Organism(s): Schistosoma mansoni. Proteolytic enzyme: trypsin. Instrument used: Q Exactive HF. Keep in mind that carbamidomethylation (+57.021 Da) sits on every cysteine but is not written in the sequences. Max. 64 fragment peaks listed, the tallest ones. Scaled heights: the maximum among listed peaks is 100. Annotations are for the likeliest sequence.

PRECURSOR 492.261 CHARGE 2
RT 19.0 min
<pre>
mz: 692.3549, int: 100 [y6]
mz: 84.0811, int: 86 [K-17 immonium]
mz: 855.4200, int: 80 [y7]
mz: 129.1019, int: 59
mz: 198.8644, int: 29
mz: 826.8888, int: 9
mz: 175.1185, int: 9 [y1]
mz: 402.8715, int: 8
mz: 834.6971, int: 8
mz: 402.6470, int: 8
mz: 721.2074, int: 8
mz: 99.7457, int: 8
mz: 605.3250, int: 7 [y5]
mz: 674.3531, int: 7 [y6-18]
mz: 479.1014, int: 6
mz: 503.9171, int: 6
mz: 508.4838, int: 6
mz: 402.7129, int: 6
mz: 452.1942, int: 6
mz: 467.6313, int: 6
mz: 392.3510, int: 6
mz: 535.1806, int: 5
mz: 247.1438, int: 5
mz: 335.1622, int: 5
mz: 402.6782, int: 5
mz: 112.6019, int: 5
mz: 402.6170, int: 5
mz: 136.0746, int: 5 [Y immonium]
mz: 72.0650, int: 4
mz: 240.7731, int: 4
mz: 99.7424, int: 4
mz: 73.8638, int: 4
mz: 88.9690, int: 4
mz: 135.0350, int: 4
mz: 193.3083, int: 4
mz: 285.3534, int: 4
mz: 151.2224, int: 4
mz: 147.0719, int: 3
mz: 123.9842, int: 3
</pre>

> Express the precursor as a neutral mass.
Neutral mass = 2 × (m/z − 1.00728) = 982.507 Da.

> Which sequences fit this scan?
KYSSTIER
Conf.: secure, 98%
Lower-ranked matches: none in contention